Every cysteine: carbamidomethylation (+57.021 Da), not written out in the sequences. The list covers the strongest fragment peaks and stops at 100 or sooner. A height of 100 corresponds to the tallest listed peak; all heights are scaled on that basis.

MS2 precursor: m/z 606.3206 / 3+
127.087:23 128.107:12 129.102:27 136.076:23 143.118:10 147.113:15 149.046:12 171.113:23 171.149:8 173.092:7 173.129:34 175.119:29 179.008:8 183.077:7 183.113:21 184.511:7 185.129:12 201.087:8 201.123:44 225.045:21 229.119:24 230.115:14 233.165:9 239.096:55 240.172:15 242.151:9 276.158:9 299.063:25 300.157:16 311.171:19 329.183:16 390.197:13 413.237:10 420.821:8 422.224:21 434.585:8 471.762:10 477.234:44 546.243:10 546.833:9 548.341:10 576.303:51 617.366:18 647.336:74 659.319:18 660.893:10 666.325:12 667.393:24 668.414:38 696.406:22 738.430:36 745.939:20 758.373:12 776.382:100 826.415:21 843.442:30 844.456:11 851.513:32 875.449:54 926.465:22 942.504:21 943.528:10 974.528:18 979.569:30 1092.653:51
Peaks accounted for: 129.102 [y(1)-H2O]; 147.113 [y(1)]; 230.115 [y(4)-H2O++]; 276.158 [y(2)]; 300.157 [VEA internal]; 390.197 [y(3)]; 422.224 [b(7)++]; 471.762 [b(8)++]; 477.234 [y(4)]; 546.243 [b(4)]; 576.303 [y(5)]; 647.336 [y(6)]; 659.319 [b(5)]; 758.373 [y(7)-H2O]; 776.382 [y(7)]; 826.415 [b(7)-NH3]; 843.442 [b(7)]; 844.456 [b(7) isotope]; 875.449 [y(8)]; 942.504 [b(8)]; 974.528 [y(9)]
Putative peptide: MNK(+43.01)EILAVVEAVSNEK (0.80); else (+43.01)-MNKEILAVVEAVSNEK (0.05)
Neutral mass: 1815.940 Da

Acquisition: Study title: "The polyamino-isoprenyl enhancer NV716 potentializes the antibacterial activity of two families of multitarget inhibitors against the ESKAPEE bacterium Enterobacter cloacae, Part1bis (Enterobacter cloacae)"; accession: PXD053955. The origin of the sample is Enterobacter cloacae. Sample conditions: strain: ATCC 23355; material: cell lysate; extract: streptavidin enrichment of click-labelled proteins. Proteolysis: trypsin. Instrument = Q Exactive Plus. Where isotope peaks gave a fragment's charge, it was converted to its singly charged m/z.